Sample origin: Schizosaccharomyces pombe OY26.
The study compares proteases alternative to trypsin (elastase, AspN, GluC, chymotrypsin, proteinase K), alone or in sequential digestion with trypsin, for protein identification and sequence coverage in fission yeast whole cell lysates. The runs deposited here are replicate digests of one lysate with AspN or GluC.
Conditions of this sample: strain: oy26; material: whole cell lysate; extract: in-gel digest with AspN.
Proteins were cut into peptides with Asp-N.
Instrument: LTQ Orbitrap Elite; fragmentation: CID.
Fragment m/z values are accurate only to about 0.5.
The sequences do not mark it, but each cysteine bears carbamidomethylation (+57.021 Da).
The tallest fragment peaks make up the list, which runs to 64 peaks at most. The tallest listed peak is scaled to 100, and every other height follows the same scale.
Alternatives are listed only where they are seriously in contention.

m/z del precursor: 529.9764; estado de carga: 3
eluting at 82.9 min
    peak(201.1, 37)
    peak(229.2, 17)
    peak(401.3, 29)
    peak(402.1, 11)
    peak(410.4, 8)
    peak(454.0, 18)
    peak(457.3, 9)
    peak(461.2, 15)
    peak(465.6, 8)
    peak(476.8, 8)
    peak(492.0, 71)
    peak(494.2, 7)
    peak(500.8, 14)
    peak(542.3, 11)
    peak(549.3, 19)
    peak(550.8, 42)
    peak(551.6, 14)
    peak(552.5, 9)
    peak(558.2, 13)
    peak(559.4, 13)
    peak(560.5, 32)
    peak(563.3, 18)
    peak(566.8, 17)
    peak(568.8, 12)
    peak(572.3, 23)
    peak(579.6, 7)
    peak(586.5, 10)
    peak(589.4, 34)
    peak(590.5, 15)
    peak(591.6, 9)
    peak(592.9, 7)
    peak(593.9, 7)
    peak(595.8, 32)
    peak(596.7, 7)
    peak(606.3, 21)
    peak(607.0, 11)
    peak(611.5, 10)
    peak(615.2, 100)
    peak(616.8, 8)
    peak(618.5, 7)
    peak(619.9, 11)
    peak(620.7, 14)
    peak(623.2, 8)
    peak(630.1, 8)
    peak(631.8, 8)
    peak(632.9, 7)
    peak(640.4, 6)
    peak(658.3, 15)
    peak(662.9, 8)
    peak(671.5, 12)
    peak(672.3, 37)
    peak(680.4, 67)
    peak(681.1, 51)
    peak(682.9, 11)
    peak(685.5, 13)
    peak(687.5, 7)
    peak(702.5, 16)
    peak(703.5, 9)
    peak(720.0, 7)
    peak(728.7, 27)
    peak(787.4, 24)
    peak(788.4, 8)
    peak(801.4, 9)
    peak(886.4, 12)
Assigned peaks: 461.2: y(4); 589.4: y(5) +K; 702.5: y(6) +I; 801.4: y(7) +V; 401.3: y(7)(2+); 465.6: y(8)(2+) +E; 550.8: y(10)(2+) +GI; 615.2: y(11)(2+) +K; 410.4: y(11)(3+); 680.4: y(12)(2+) +M; 658.3: b(6); 787.4: b(7) +E; 886.4: b(8) +V; 672.3: b(12)(2+); 728.7: b(13)(2+) +L; 572.3: y(5)-17; 640.4: b(6)-18; 662.9: b(12)-18(2+); 201.1: a(2); 590.5: y(5) M+1; 703.5: y(6) M+1; 788.4: b(7) M+1
Putative IDs:
  DLMKGIEVIKKSLN | almost certain
PTMs: none
Calculated monoisotopic mass: 1586.9066 Da
Precursor mass error: +0.5 ppm
Intensity explained: 48%
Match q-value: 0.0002
Measured neutral mass: 1586.907 Da
Stretches of unproven order: D1-L2, G5-I6, K11-S12